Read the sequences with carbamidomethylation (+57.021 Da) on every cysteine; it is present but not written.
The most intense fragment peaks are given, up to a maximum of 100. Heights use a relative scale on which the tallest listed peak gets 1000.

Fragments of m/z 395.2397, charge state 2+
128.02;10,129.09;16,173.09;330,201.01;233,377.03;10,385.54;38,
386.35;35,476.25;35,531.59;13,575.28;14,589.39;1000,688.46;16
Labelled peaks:
129.09  y1-H2O
173.09  a2
201.01  b2
476.25  y4
589.39  y5
ID: TVLELSK
Match probability: 99%
Modifications: none
Monoisotopic mass: 788.4644 Da
Error: +0.6 ppm
Backbone bonds with an ion: 2 of 6
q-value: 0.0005
Species: Anaerotignum neopropionicum

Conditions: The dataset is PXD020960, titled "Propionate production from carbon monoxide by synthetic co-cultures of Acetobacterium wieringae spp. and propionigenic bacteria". Organisms in this study: Acetobacterium wieringae and Anaerotignum neopropionicum DSM 3847. Recorded for this sample: strain: Acetobacterium wieringae strain JM + Anaerotignum neopropionicum DSM 3847; material: cell pellet; treatment: carbon monoxide with 20 mM acetate; medium: basal medium with 1 mM formate, 0.1 g/L yeast extract, 20 mM acetate, CO/N2/CO2 (50:30:20) headspace; time: day 15; extract: SDS lysate, in-gel trypsin digest; fraction: gel slice 3. Digestion of the proteins employed trypsin. For these measurements the instrument was LTQ Orbitrap and fragmentation was done by CID. Fragments were measured at unit resolution, so match them within 0.5 m/z.